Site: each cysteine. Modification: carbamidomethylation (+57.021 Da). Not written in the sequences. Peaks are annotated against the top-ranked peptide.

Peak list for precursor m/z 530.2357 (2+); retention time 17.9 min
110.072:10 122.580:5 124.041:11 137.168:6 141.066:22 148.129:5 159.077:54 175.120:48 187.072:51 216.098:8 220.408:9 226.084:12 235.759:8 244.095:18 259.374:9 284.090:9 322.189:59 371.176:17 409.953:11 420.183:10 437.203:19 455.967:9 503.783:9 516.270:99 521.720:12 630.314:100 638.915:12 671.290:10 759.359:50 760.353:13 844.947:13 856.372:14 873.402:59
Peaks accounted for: 110.072 (Imm-H) | 159.077 (a2) | 175.120 (y1) | 187.072 (b2) | 216.098 (int EN-CO) | 226.084 (int EN-H2O) | 244.095 (int EN) | 284.090 (b3-NH3) | 322.189 (y2) | 371.176 (y6-H2O(2+)) | 437.203 (y7(2+)) | 516.270 (y4) | 521.720 (precursor-NH3(2+)) | 630.314 (y5) | 759.359 (y6) | 856.372 (y7-NH3) | 873.402 (y7)
Interpretation: GENENGHFR [99%]
Modifications: none | Molecular formula: C43H62N16O16 | Precursor mass error: +3.7 ppm | Matched intensity: 80% | Backbone bonds with an ion: 6 of 8 | Protein: Neuropilin-1 (NRP1, O14786) | Position in protein: 92-100

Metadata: The sample was obtained from Homo sapiens. Acquired with HCD fragmentation.